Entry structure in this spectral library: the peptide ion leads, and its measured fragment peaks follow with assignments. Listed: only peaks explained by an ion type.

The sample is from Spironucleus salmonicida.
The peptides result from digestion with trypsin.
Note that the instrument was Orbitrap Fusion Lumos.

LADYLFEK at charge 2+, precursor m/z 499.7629
#1 120.080 <153> imm F
#2 129.101 <163> y1-H2O
#3 157.133 <242> a2
#4 423.221 <247> y3
#5 699.365 <194> y5
#6 814.392 <999> y6
#7 885.429 <322> y7
How sure: high, 99%

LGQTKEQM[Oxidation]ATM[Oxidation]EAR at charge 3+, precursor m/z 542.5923
#1 171.113 <83> b2
#2 175.119 <99> y1
#3 246.156 <187> y2
#4 375.198 <139> y3
#5 458.236 <182> y4-CH4SO
#6 522.233 <172> y4
#7 623.279 <353> y5
#8 630.320 <348> y6-CH4SO
#9 632.302 <177> y11-CH4SO(2+)
#10 664.300 <141> y11(2+)
#11 664.802 <159> y11(2+) M+1
#12 694.317 <169> y6
#13 719.824 <204> y12-NH3(2+)
#14 724.844 <999> y13-CH4SO(2+)
#15 747.837 <455> y13-H2O(2+)
#16 756.842 <527> y13(2+)
#17 757.345 <808> y13(2+) M+1
#18 905.409 <181> y8-CH4SO
How sure: high, 99%